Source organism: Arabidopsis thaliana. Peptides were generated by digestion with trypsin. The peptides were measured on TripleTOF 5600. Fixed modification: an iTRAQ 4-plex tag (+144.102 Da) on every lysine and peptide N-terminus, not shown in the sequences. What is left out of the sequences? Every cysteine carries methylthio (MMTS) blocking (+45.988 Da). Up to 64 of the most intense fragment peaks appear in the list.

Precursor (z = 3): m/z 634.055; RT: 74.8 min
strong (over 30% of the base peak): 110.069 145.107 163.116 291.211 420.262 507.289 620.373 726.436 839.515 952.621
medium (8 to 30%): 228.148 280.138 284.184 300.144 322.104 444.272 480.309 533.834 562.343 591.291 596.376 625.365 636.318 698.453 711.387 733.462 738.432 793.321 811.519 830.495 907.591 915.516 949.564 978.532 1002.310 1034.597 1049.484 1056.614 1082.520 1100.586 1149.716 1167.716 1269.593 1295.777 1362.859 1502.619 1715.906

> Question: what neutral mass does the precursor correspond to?
1899.143 Da, the result of (m/z minus 1.00728) times 3.

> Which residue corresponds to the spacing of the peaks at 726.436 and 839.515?
The residue matching the gap of 113.079 is leucine or isoleucine (L/I), residue mass 113.084.

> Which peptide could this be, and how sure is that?
RPVTQILNTLLSEK
Confidence: firm, 99%
Alternatives: none

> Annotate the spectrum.
291.211 [y1] | 420.262 [y2] | 480.309 [b3-NH3] | 507.289 [y3] | 533.834 [b8++] | 620.373 [y4] | 726.436 [b5] | 733.462 [y5] | 839.515 [b6] | 952.621 [b7] | 1167.716 [b9]